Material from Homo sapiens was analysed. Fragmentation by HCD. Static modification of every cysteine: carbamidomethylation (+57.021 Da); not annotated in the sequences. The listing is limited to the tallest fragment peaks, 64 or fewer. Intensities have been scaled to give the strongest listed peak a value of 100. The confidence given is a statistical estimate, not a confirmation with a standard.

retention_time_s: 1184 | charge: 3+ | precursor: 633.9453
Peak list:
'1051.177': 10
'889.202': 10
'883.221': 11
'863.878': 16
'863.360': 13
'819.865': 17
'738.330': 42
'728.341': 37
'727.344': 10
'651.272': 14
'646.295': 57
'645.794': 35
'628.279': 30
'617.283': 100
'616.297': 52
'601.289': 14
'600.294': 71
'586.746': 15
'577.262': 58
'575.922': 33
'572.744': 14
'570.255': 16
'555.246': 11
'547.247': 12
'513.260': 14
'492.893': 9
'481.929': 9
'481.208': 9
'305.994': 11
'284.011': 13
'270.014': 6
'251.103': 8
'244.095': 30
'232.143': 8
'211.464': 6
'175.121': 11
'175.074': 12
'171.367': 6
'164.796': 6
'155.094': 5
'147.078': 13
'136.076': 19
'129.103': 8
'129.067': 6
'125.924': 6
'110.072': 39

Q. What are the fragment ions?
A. Imm-H = 110.07; Imm-Y = 136.08; a2 = 147.08; b2 = 175.07; y1 = 175.12; y2 = 232.14; b3-H2O = 244.10; internal-SY = 251.10; y5 = 513.26; y17^3+ = 575.92; y12^2+ = 577.26; b12^2+ = 586.75; y6 = 600.29; precursor-NH3^3+ = 628.28; y13^2+ = 645.79; y7 = 728.34; y15^2+ = 738.33; y16^2+ = 819.87; b18^2+ = 863.36

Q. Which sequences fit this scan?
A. SSSYGQHGSGSHQSSGHGR [almost certain, 99%]